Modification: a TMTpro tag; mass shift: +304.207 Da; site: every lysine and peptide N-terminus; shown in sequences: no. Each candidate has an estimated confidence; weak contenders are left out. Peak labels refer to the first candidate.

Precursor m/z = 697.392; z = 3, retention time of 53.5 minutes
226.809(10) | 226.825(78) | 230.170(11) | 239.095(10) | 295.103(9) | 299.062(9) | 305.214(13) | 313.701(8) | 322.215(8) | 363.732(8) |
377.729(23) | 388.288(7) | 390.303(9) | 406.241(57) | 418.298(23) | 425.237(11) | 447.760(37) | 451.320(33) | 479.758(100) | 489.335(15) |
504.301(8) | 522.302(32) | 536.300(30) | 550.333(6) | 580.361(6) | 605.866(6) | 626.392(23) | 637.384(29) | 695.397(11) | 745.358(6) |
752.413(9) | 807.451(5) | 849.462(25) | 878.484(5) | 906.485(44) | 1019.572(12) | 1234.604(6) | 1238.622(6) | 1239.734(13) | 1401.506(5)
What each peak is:
  305.214 intact tag
  313.701 b3(2+)
  377.729 b4(2+)
  390.303 a1
  406.241 b5(2+)
  418.298 b1
  425.237 y5(2+)
  451.320 y1
  479.758 b6(2+)
  489.335 b2
  536.300 b7(2+)
  580.361 y2
  626.392 b3
  637.384 y3
  752.413 y4
  849.462 y5
  906.485 y6
  1019.572 y7
Peptide call: LAHQGM[Oxidation]ILGPDGEK - near certain, 99%
Calculated monoisotopic mass: 2089.1487 Da | Share of listed intensity explained: 61% | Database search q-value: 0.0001 | From protein: Leucine--tRNA ligase (leuS, Q6MQU3) | Residues: 556-569 | Order taken from the database: none

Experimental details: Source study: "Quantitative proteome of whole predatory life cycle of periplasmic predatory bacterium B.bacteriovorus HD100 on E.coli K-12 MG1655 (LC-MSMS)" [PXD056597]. The sample was taken from Bdellovibrio bacteriovorus HD100. Sample conditions: strain: HD100 and K-12 MG1655; material: cell pellet; genotype: wild type; medium: Ca/HEPES buffer. The protease used was trypsin. These spectra were measured on Orbitrap Fusion Lumos.